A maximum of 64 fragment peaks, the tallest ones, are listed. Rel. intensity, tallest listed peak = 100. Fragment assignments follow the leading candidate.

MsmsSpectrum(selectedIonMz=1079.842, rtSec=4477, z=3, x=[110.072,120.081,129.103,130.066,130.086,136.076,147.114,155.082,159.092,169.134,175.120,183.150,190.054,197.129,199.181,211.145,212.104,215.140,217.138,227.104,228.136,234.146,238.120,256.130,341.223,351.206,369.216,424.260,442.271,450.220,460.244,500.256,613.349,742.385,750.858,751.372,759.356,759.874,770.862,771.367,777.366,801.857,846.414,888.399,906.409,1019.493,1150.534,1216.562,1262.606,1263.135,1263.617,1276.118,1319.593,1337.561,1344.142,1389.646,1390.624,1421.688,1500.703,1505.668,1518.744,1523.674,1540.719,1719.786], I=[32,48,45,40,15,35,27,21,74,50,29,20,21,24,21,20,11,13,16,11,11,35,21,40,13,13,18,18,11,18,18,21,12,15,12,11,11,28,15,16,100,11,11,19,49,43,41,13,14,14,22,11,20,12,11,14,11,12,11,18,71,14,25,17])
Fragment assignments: {"147.114": "y1 +K", "234.146": "y2 +S", "450.220": "y4 +SE", "777.366": "y7 +PTE", "906.409": "y8 +E", "1019.493": "y9 +I", "1150.534": "y10 +M", "1263.617": "y11 +L", "1421.688": "y13 +GT", "1518.744": "y14 +P", "759.874": "y14²⁺", "1337.561": "b12", "1719.786": "b15 +WPV", "129.103": "y1-H2O", "130.086": "y1-NH3", "759.356": "y7-H2O", "888.399": "y8-H2O", "801.857": "b14-H2O²⁺", "217.138": "a2", "155.082": "int(GP)", "169.134": "int(PV-CO)", "197.129": "int(PV)", "215.140": "int(TL)", "227.104": "int(EP)", "238.120": "int(GPT-H2O)", "256.130": "int(GPT)", "351.206": "int(PVPG)", "369.216": "int(PGTL)", "500.256": "int(PGTLM)", "110.072": "Imm-H", "120.081": "Imm-F", "136.076": "Imm-Y", "159.092": "Imm-W"}
Sequences that fit:
  LMDYGFHGPTMSWPVPGTLMIEPTESESK: 0.90
Modified residues: none; Elemental formula: C145H217N33O45S3; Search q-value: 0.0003; Residues the ladder does not order: L1-S12, W13-V15, G17-T18, P23-E25, S26-E27

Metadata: For digestion, trypsin was used. Fragmentation mode: HCD.